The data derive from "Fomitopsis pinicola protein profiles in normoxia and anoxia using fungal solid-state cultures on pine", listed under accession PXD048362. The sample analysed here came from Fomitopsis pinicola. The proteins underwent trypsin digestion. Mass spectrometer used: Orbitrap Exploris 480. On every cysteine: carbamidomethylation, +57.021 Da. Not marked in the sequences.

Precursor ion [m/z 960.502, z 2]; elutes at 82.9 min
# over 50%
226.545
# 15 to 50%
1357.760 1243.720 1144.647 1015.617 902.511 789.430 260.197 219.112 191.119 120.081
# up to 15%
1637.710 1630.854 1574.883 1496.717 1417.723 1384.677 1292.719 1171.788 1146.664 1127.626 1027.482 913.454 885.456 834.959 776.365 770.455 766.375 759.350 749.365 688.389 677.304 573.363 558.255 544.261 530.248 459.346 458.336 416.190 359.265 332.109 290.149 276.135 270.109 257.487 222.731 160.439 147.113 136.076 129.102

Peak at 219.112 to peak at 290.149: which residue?
The step is 71.037; alanine (A) has residue mass 71.037 and matches it.

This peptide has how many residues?
The peptide has 18 residues.

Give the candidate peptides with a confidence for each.
FAAGSENVELLTDDVVLK
Confidence: almost certain

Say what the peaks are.
y1: 147.113
y2: 260.197
y3: 359.265
y4: 458.336
y5: 573.363
y6: 688.389
y7: 789.430
y8: 902.511
y9: 1015.617
y10: 1144.647
y11: 1243.720
y12: 1357.760
y15: 1630.854
b2: 219.112
b3: 290.149
b8: 776.365
y1-18: 129.102
y10-17: 1127.626
b5-18: 416.190
a2: 191.119
internal TDD: 332.109
imm(F): 120.081

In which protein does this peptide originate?
NADPH--cytochrome P450 reductase (FOMPIDRAFT_159000, S8EQ94, Fomitopsis schrenkii), residues 503 to 520.

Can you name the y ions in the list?
y1, y2, y3, y4, y5, y6, y7, y8, y9, y10, y11, y12 and y15.